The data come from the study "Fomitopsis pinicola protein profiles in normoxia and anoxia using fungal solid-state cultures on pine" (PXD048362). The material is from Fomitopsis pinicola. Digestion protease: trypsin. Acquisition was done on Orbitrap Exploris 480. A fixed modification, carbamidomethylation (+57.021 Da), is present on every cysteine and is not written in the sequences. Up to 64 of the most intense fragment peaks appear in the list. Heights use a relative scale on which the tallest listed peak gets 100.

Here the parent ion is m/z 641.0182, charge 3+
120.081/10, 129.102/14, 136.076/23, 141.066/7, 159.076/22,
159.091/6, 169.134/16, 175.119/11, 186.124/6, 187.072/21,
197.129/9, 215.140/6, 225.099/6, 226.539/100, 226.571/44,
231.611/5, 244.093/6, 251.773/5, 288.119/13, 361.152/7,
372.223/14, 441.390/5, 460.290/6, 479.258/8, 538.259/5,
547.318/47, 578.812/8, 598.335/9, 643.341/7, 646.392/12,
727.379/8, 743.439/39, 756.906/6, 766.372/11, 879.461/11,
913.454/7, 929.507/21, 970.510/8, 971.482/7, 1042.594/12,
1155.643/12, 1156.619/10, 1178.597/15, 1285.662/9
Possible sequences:
1) TGELLDHILGEPVSATLR (prob. 99%)
PTMs: none; Molecular formula: C84H141N23O28; Error: +0.6 ppm; Matched intensity: 40%; Cleavages seen: 10 of 17; Protein: Uncharacterized protein (FOMPIDRAFT_63286, S8EGC0); Observed mass: 1920.033 Da
Assigned peaks: {"b2-H2O": 141.07, "b2": 159.08, "y1": 175.12, "y3-H2O^2+": 186.12, "b3": 288.12, "y7^2+": 372.22, "y4": 460.29, "internal-LLDH": 479.26, "y5": 547.32, "y6": 646.39, "y7": 743.44, "b7": 766.37, "b8": 879.46, "y9": 929.51, "y10": 1042.59, "b11": 1178.60}